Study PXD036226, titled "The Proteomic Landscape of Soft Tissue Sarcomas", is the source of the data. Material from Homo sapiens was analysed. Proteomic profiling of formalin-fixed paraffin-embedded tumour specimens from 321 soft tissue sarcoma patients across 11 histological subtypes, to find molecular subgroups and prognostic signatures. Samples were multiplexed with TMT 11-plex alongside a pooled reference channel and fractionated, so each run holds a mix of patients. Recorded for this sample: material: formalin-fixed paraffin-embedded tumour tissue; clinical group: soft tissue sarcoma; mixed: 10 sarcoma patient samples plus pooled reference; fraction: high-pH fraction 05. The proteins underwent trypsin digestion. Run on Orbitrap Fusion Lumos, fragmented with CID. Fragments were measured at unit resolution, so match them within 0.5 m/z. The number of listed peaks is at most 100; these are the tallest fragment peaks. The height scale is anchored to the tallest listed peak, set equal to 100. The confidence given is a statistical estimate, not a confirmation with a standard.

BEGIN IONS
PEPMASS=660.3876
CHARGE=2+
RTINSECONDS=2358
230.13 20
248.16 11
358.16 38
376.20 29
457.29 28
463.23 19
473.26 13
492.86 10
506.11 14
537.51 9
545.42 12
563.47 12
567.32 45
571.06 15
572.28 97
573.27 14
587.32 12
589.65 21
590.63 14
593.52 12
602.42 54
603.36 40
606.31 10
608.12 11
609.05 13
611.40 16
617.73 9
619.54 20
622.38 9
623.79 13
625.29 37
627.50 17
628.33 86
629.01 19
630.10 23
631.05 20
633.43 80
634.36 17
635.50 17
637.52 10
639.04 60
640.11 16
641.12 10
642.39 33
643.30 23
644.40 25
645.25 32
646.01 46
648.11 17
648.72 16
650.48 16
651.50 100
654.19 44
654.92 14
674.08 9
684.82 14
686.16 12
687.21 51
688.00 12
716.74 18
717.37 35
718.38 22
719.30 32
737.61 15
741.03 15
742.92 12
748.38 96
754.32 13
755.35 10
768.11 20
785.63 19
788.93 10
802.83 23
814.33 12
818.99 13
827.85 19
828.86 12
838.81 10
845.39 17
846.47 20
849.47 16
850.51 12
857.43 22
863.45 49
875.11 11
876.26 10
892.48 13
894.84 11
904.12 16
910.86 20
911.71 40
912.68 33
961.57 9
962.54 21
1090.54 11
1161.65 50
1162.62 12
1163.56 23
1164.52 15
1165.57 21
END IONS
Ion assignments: 376.20 is y1; 463.23 is y2; 633.43 is y4; 748.38 is y5; 863.45 is y6; 962.54 is y7; 358.16 is b1; 457.29 is b2; 572.28 is b3; 687.21 is b4; 857.43 is b6; 845.39 is y6-H2O; 651.50 is p-H2O^2+; 573.27 is b3 iso1; 634.36 is y4 iso1
First choice: [+229.1629]-QVN[+0.9840]DAVSK[+229.1629] (0.99)
Chemical formula: C51[13C]8H100N12[15N]2O19; Theoretical neutral mass: 1318.7498 Da; Error: +8.2 ppm; Explained intensity: 29%; Bonds covered: 6 of 7; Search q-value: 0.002; Source protein: Succinate-semialdehyde dehydrogenase, mitochondrial (ALDH5A1, P51649); Protein positions: 395-402; Neutral mass: 1318.761 Da